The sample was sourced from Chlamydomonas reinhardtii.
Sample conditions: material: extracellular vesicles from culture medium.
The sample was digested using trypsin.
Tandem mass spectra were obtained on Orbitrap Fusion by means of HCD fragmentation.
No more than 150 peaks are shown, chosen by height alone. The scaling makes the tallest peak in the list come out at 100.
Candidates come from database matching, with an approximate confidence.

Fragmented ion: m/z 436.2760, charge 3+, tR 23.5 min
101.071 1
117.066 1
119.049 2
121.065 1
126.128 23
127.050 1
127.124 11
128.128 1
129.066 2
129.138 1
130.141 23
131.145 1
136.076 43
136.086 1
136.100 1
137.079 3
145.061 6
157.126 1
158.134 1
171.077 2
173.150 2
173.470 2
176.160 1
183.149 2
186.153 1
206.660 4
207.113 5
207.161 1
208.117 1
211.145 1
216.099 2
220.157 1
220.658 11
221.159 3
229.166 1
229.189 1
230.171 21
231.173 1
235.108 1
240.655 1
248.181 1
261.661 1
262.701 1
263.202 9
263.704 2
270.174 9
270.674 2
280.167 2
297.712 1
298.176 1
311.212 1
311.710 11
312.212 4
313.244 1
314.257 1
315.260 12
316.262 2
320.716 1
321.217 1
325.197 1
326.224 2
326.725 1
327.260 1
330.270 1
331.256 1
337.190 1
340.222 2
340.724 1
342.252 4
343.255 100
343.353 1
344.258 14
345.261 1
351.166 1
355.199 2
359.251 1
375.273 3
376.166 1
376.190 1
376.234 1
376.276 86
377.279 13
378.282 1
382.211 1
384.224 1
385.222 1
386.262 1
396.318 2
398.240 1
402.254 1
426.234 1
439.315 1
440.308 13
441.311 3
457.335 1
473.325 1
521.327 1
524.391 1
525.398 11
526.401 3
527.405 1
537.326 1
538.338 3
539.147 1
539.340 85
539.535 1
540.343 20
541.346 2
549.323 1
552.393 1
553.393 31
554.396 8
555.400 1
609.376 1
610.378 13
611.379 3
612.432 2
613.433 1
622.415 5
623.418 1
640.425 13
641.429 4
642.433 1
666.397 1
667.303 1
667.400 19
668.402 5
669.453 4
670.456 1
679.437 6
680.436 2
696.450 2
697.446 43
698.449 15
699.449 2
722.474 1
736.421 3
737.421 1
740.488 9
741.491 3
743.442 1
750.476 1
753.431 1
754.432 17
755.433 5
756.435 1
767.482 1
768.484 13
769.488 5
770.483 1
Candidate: (tmt)-LPISGAYK(tmt) (near certain)
Modified residues: a TMT 6/10/11-plex tag on the N-terminus and a TMT 6/10/11-plex tag on K8
Precursor mass error: -0.0 ppm
Intensity explained: 88%
Bonds covered: 7 of 7
Order not shown by the fragments: none
Identified fragments:
int GA-CO	101.071
int SG-CO	117.066
tag reporter	126.128
int SG-H2O	127.050
tag reporter	127.124
tag reporter	128.128
int GA	129.066
tag reporter	129.138
tag reporter	130.141
tag reporter	131.145
Imm-Y	136.076
Imm-Y iso1	137.079
int SG	145.061
int PI-CO	183.149
int AY-CO	207.113
int AY-CO iso1	208.117
int PI	211.145
int SGA	216.099
whole tag	230.171
whole tag iso1	231.173
int AY	235.108
y2-NH3++	261.661
y2++	270.174
y2++ iso1	270.674
int PIS-H2O	280.167
int PIS	298.176
a1+	315.260
a1+ iso1	316.262
b1+	343.255
b1+ iso1	344.258
b1+ iso2	345.261
int PISG	355.199
y1-NH3+	359.251
y1+	376.276
y1+ iso1	377.279
y1+ iso2	378.282
int PISGA	426.234
b2+	440.308
b2+ iso1	441.311
y2-H2O+	521.327
a3+	525.398
a3+ iso1	526.401
a3+ iso2	527.405
y2+	539.340
y2+ iso1	540.343
y2+ iso2	541.346
b3+	553.393
b3+ iso1	554.396
b3+ iso2	555.400
y3+	610.378
y3+ iso1	611.379
a4+	612.432
a4+ iso1	613.433
b4-H2O+	622.415
b4-H2O+ iso1	623.418
b4+	640.425
b4+ iso1	641.429
b4+ iso2	642.433
y4+	667.400
y4+ iso1	668.402
a5+	669.453
a5+ iso1	670.456
b5-H2O+	679.437
b5-H2O+ iso1	680.436
b5+	697.446
b5+ iso1	698.449
b5+ iso2	699.449
y5-H2O+	736.421
y5-H2O+ iso1	737.421
a6+	740.488
a6+ iso1	741.491
b6-H2O+	750.476
y5+	754.432
y5+ iso1	755.433
y5+ iso2	756.435
b6+	768.484
b6+ iso1	769.488